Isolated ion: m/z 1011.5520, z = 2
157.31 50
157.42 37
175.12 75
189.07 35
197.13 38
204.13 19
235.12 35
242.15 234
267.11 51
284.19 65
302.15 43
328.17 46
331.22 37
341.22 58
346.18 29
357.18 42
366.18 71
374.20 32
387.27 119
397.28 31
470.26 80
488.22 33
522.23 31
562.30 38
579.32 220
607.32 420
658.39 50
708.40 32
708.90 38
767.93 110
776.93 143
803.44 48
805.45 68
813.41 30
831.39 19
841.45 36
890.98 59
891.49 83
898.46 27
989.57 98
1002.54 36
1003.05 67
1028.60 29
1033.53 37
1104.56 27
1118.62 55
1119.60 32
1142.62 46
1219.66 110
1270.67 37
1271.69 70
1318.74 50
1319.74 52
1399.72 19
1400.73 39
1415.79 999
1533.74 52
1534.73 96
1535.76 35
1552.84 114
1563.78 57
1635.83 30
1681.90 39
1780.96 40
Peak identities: y1 +R 175.12, y3 +LV 387.27, y6 +GVD 658.39, y7 +F 805.45, y9 +AI 989.57, y10 +E 1118.62, y11 +T 1219.66, y12 +V 1318.74, y13 +P 1415.79, y13^2 708.40, y14 +H 1552.84, y14^2 776.93, y15 +E 1681.90, y15^2 841.45, y16 +V 1780.96, y16^2 890.98, b2 +LQ 242.15, b3 +V 341.22, b4 +E 470.26, b5 +H 607.32, b7 +PV 803.44, b9 +TE 1033.53, b10 +A 1104.56, b15 1635.83, y14-H2O^2 767.93, a5 579.32, prec-H2O^2 1002.54, prec-NH3^2 1003.05, internal PV 197.13, internal HP 235.12, internal EH 267.11, internal QVE 357.18, internal VEH 366.18, y13^2 iso1 708.90, y16^2 iso1 891.49, y12 iso1 1319.74
Leading candidate: LQVEHPVTEAIFGVDLVR (99%)
Mods: none
Calculated mass: 2021.0946 Da
Intensity explained: 78%
Backbone bonds with an ion: 13 of 17
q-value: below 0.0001
Organism: Paracoccus denitrificans

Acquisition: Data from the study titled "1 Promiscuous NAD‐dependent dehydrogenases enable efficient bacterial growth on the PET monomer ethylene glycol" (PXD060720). The origin of the sample is Paracoccus denitrificans SD1. Sample details: material: cells. Cleavage enzyme: trypsin. The mass spectrometer used was Orbitrap Exploris 480, with HCD as the fragmentation method.